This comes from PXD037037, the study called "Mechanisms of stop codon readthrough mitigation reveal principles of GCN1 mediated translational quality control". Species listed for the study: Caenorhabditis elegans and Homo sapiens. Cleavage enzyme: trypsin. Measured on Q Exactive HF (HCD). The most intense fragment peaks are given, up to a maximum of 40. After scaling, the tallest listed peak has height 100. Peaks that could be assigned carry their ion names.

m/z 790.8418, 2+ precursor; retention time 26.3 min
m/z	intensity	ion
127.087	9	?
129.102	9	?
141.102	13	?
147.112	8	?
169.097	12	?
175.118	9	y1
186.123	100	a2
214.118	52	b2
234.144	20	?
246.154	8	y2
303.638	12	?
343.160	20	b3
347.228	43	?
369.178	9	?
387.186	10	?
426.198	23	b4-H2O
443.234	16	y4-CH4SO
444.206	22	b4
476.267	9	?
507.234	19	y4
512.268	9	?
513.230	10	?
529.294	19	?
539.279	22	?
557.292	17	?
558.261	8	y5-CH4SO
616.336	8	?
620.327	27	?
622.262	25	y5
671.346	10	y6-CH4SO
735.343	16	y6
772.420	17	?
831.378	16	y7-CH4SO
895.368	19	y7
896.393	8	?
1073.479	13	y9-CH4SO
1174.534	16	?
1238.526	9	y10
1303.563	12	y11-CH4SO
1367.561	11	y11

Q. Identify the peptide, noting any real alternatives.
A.
#1 NVETNQC[+57.0215]LDNM[+15.9949]AR (confidence 99%)